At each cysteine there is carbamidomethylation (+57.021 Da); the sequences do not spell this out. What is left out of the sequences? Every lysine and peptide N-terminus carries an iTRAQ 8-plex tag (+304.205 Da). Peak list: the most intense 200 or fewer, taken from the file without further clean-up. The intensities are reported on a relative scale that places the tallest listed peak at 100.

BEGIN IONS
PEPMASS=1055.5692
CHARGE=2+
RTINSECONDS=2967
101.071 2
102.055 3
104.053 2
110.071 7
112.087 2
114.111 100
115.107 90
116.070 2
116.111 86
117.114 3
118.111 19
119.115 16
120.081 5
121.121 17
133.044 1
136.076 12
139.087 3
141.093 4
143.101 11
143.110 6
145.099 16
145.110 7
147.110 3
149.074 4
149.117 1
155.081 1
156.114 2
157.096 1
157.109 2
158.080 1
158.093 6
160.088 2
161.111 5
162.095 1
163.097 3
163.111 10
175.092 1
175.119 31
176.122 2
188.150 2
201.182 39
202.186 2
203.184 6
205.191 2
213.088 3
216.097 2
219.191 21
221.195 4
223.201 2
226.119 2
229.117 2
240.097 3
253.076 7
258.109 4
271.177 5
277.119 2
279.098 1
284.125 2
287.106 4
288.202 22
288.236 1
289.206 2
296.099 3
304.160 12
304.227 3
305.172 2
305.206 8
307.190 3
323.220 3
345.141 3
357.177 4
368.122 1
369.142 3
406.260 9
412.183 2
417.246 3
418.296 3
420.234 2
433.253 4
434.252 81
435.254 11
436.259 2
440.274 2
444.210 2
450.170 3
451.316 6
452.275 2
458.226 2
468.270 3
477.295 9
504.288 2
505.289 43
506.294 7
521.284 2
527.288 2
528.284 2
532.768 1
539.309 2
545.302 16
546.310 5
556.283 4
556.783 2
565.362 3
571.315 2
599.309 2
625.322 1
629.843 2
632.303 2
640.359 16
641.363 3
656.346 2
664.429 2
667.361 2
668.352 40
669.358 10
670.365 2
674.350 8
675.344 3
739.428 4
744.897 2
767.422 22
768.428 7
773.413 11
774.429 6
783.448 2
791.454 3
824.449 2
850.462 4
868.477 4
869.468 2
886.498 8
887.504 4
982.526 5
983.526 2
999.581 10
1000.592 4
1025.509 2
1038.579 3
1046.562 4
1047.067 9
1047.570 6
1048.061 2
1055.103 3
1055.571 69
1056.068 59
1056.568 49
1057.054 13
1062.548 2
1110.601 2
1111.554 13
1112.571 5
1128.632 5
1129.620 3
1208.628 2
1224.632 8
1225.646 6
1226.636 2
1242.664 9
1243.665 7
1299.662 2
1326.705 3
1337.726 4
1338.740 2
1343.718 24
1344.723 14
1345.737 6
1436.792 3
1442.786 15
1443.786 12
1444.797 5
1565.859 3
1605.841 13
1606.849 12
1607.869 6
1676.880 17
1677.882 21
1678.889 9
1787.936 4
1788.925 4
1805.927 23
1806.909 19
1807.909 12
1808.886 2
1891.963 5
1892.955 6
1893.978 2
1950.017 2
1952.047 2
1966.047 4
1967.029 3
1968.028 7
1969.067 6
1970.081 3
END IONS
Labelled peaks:
y1 +R: 175.119
y2 +L: 288.202
y3 +E: 417.246
y4 +Q: 545.302
y5 +E: 674.350
y6 +V: 773.413
y7 +I: 886.498
y8 +L: 999.581
y9 +E: 1128.632
y10 +N: 1242.664
y11 +T: 1343.718
y12 +V: 1442.786
y13 +Y: 1605.841
y14 +A: 1676.880
b1 +E: 434.252
b2 +A: 505.289
b3 +Y: 668.352
b4 +V: 767.422
b5 +T: 868.477
b6 +N: 982.526
b7 +E: 1111.554
b8 +L: 1224.632
b9 +I: 1337.726
b10 +V: 1436.792
b11 +E: 1565.859
y1-H2O: 157.109
y1-NH3: 158.093
y2-NH3: 271.177
y4-H2O: 527.288
y4-NH3: 528.284
y5-H2O: 656.346
y7-NH3: 869.468
y9-H2O: 1110.601
y11-NH3: 1326.705
b5-H2O: 850.462
b13-NH3: 1805.927
a1: 406.260
a2: 477.295
a3: 640.359
a4: 739.428
p-H2O 2+: 1046.562
p-NH3 2+: 1047.067
p 2+: 1055.571
int. TN: 216.097
int. VE: 229.117
int. EQ-H2O: 240.097
int. EQ: 258.109
int. TNE: 345.141
int. NEL: 357.177
int. VTNE: 444.210
int. TNEL: 458.226
immonium Q: 101.071
immonium E: 102.055
immonium R-NH3: 112.087
immonium Y: 136.076
reporter: 114.111
reporter: 115.107
reporter: 116.111
reporter: 117.114
reporter: 118.111
reporter: 119.115
reporter: 121.121
y1 M+1: 176.122
y2 M+1: 289.206
b1 M+1: 435.254
b1 M+2: 436.259
b2 M+1: 506.294
y4 M+1: 546.310
a3 M+1: 641.363
b3 M+1: 669.358
b3 M+2: 670.365
b4 M+1: 768.428
y7 M+1: 887.504
b6 M+1: 983.526
y8 M+1: 1000.592
p-NH3 2+ M+1: 1047.570
p 2+ M+1: 1056.068
p 2+ M+2: 1056.568
y10 M+1: 1243.665
b9 M+1: 1338.740
y11 M+1: 1344.723
y11 M+2: 1345.737
y12 M+1: 1443.786
y12 M+2: 1444.797
y13 M+1: 1606.849
y14 M+1: 1677.882
y14 M+2: 1678.889
Top candidate: EAYVTNELIVEQELR
Conf.: 99%
PTMs: only the fixed ones; Chemical formula: C86[13C]7H152N23[15N]O31; Precursor error: -1.0 ppm; Bond coverage: 14 of 14; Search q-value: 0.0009

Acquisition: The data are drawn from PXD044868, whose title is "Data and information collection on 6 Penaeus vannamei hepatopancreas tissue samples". Species of origin: Penaeus vannamei. Conditions of this sample: material: hepatopancreas; treatment: white spot syndrome virus infection; time: 12 h post infection. Proteins were digested with trypsin. Note that the instrument was Q Exactive HF.